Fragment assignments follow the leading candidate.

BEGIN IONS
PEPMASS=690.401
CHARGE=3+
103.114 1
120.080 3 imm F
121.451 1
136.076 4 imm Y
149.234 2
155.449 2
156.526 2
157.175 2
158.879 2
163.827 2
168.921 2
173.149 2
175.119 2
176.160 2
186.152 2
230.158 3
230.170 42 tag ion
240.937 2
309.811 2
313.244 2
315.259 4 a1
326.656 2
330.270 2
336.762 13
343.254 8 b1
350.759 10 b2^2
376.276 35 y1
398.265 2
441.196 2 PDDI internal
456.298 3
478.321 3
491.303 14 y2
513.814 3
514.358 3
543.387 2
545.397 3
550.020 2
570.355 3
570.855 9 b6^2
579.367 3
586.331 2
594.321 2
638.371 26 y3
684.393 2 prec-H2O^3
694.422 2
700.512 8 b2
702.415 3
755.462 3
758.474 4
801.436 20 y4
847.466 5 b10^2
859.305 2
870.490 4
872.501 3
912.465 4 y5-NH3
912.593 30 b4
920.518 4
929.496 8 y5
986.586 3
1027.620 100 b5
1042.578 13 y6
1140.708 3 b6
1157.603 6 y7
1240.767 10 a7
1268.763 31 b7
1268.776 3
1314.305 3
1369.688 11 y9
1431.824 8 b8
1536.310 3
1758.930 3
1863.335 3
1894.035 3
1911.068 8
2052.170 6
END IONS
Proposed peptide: [TMT6plex]-LK[TMT6plex]PDDIQYFDK[TMT6plex]
Posterior probability: 99%
Modified residues: a TMT 6/10/11-plex tag on the N-terminus, a TMT 6/10/11-plex tag on K2 and a TMT 6/10/11-plex tag on K11 | Explained intensity: 75% | Cleavages seen: 9 of 10 | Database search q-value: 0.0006 | Protein match: Splicing factor 3B subunit 1 (SF3B1, A0A8C0MSS3) | Position in protein: 467-477 | Protein's organism: Canis lupus | Neutral mass: 2068.181 Da | Stretches of unproven order: P3-D4

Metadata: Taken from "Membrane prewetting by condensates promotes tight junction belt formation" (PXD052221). Sample origin: Canis lupus familiaris. The sample: strain: MDCK-II. Proteins were proteolysed with trypsin. Measured on Orbitrap Fusion Lumos.